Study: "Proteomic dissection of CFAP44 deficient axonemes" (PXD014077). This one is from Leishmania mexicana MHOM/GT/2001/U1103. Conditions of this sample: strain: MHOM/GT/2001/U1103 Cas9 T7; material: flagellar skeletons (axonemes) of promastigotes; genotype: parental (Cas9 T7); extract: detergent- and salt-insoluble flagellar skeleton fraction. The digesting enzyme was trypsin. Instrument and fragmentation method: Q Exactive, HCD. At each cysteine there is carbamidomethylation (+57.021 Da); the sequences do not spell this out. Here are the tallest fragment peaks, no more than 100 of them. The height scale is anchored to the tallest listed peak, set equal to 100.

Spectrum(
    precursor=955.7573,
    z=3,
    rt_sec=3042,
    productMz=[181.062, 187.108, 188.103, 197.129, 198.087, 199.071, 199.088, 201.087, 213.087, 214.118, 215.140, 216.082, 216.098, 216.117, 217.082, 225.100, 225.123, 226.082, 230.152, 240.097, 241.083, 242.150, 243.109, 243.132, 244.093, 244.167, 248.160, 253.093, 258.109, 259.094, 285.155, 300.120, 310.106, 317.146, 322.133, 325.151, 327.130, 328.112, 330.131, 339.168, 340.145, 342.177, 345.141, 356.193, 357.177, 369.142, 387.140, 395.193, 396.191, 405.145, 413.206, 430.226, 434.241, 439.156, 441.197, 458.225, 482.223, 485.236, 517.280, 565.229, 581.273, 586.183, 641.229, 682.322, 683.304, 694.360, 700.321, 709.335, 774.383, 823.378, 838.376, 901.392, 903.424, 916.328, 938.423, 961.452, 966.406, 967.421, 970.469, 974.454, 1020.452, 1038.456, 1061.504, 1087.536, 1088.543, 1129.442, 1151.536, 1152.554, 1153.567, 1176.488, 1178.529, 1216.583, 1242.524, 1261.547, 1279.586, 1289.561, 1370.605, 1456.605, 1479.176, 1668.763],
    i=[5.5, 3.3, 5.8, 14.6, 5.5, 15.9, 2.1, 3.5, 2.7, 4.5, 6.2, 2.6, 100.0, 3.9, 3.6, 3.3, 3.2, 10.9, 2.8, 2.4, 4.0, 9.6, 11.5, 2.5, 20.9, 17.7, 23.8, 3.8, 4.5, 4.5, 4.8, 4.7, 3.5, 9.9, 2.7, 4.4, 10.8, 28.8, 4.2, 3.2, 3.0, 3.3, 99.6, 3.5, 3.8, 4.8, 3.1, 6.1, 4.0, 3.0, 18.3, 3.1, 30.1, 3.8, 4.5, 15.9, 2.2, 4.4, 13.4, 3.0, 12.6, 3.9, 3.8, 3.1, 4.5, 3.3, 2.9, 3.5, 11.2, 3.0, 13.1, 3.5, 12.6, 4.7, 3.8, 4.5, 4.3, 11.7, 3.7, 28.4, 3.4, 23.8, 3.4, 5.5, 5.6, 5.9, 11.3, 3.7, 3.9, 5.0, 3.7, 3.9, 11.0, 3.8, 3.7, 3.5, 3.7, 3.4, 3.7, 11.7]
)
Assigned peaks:
248.16 y2
434.24 y3
581.27 y4
709.34 y5
838.38 y6
967.42 y7
1038.46 y8
1151.54 y9
1279.59 y10
216.10 b2
345.14 b3
458.23 b4
700.32 b6
230.15 y2-H2O
517.28 y4-CH4SO
774.38 y6-CH4SO
903.42 y7-CH4SO
974.45 y8-CH4SO
1020.45 y8-H2O
1087.54 y9-CH4SO
198.09 b2-H2O
199.07 b2-NH3
327.13 b3-H2O
328.11 b3-NH3
441.20 b4-NH3
682.32 b6-H2O
683.30 b6-NH3
188.10 a2
317.15 a3
430.23 a4
201.09 AE internal
214.12 NV internal
215.14 EI-CO internal
225.10 HD-CO internal
225.12 EI-H2O internal
226.08 NE-H2O internal
240.10 EQ-H2O internal
241.08 EE-H2O internal
242.15 IQ internal
243.11 QN internal
243.13 EI internal
244.09 NE internal
253.09 HD internal
258.11 EQ internal
259.09 EE internal
285.16 NVA internal
330.13 AEE internal
339.17 NEI-H2O internal
340.15 AMH internal
342.18 QNV internal
356.19 IQN internal
357.18 NEI internal
405.15 EM[Oxidation]Q internal
439.16 HDGE internal
485.24 NEIQ internal
1088.54 y9-CH4SO 13C
Candidate peptides:
  TNEIQNVAMHDGEM[Oxidation]QIAEEQM[Oxidation]WTK (60%)
  TNEIQNVAM[Oxidation]HDGEMQIAEEQM[Oxidation]WTK (35%)
The fragments leave the site open.